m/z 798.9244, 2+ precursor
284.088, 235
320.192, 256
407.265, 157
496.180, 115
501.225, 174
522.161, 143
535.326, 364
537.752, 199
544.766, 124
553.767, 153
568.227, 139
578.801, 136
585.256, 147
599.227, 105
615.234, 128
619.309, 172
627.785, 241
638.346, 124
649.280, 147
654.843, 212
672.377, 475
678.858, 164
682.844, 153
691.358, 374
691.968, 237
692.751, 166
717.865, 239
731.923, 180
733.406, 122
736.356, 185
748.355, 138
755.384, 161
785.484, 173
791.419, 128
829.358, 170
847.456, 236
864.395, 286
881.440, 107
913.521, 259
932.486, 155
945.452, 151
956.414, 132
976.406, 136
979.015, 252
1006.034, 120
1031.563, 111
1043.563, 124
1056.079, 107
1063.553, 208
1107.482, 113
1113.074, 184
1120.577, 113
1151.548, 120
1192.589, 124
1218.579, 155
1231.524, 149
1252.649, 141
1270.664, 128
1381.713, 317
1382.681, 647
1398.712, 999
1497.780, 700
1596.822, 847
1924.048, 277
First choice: VVQNNEQLHQLFK
Conf.: 0.99
Other candidates: -
Monoisotopic mass: 1595.8420 Da; Precursor error: -4.8 ppm; Neutral mass: 1595.834 Da
Explained peaks:
284.088, 235 <n/a>
320.192, 256 <n/a>
407.265, 157 <y3>
496.180, 115 <n/a>
501.225, 174 <n/a>
522.161, 143 <n/a>
535.326, 364 <y4>
537.752, 199 <n/a>
544.766, 124 <n/a>
553.767, 153 <n/a>
568.227, 139 <n/a>
578.801, 136 <y9²⁺>
585.256, 147 <n/a>
599.227, 105 <n/a>
615.234, 128 <n/a>
619.309, 172 <n/a>
627.785, 241 <n/a>
638.346, 124 <n/a>
649.280, 147 <n/a>
654.843, 212 <n/a>
672.377, 475 <y5>
678.858, 164 <n/a>
682.844, 153 <n/a>
691.358, 374 <y11-NH3²⁺>
691.968, 237 <n/a>
692.751, 166 <n/a>
717.865, 239 <n/a>
731.923, 180 <n/a>
733.406, 122 <n/a>
736.356, 185 <n/a>
748.355, 138 <n/a>
755.384, 161 <n/a>
785.484, 173 <n/a>
791.419, 128 <n/a>
829.358, 170 <n/a>
847.456, 236 <n/a>
864.395, 286 <n/a>
881.440, 107 <n/a>
913.521, 259 <y7>
932.486, 155 <n/a>
945.452, 151 <n/a>
956.414, 132 <n/a>
976.406, 136 <n/a>
979.015, 252 <n/a>
1006.034, 120 <n/a>
1031.563, 111 <n/a>
1043.563, 124 <n/a>
1056.079, 107 <n/a>
1063.553, 208 <n/a>
1107.482, 113 <n/a>
1113.074, 184 <n/a>
1120.577, 113 <n/a>
1151.548, 120 <n/a>
1192.589, 124 <n/a>
1218.579, 155 <n/a>
1231.524, 149 <n/a>
1252.649, 141 <y10-H2O>
1270.664, 128 <y10>
1381.713, 317 <y11-NH3>
1382.681, 647 <n/a>
1398.712, 999 <y11>
1497.780, 700 <y12>
1596.822, 847 <n/a>
1924.048, 277 <n/a>

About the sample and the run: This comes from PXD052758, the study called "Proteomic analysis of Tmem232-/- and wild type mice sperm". Biological source: Mus musculus. Sample details: material: sperm from caudal epididymis; time: 8 weeks old; multiplexed genotypes: Tmem232 knockout and wild type. Cleavage enzyme: trypsin. Which instrument? timsTOF Pro. The software merged each recognised isotope cluster into one peak at charge 1.